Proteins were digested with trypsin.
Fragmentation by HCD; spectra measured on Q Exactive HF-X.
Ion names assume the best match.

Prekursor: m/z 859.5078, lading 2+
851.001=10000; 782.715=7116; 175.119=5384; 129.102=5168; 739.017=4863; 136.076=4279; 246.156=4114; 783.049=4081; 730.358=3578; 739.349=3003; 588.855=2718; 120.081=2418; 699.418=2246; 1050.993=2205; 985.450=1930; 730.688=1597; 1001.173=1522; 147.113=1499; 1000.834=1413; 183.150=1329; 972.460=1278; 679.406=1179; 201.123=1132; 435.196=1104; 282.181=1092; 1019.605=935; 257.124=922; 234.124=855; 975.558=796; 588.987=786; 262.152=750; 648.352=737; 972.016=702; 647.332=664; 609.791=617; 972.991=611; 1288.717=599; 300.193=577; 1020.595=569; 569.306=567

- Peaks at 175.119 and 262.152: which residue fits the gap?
  Difference 87.033, in line with serine (S) (residue mass 87.032).

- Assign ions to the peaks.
  175.119 → y1 +R
262.152 → y2 +S
699.418 → y6
588.855 → y10²⁺
201.123 → b2 +IS
300.193 → b3 +V
1019.605 → b9
679.406 → b12²⁺ +PIQ
975.558 → y8-NH3
1288.717 → y11-NH3
282.181 → b3-H2O
851.001 → precursor-NH3²⁺

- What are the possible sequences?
  * ISVLEALRHPIQVSR (confident)

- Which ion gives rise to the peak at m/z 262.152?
  m/z 262.152 represents y2, namely the last 2 residues (SR), charge 1+.

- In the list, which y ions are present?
  y1, y2, y6 and y10.

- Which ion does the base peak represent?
  m/z 851.001, ion precursor-NH3²⁺, the whole peptide after loss of ammonia.